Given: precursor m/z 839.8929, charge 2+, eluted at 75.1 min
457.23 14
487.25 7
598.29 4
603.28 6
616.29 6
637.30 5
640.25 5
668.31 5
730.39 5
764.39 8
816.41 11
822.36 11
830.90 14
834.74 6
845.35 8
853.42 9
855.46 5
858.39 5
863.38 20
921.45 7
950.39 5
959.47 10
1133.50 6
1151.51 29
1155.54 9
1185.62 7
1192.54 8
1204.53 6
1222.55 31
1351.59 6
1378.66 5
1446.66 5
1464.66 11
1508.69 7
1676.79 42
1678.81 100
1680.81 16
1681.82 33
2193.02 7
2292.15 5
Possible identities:
- VDIEAPDVSLEGPEGK plus an aluminium ion in place of three protons (+23.958 Da), site not determined, probability 90%
Source protein: Neuroblast differentiation-associated protein AHNAK (AHNAK, Q09666)
Taxon: Homo sapiens
Marked peaks:
- b4, 457.23
- y5, 487.25
- y6-H2O, 598.29
- y6, 616.29
- y8, 816.41
- parent-H2O²⁺, 830.90
- b8-H2O, 845.35
- b8, 863.38
- b9, 950.39
- y11-H2O, 1133.50
- y11, 1151.51
- b11, 1192.54
- y12-H2O, 1204.53
- y12, 1222.55
- y13, 1351.59
- y14-H2O, 1446.66
- y14, 1464.66

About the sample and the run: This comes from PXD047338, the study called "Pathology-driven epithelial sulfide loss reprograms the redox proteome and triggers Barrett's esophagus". Sample source (organism): Homo sapiens. Proteolytic enzyme: trypsin. Instrument: timsTOF Pro 2.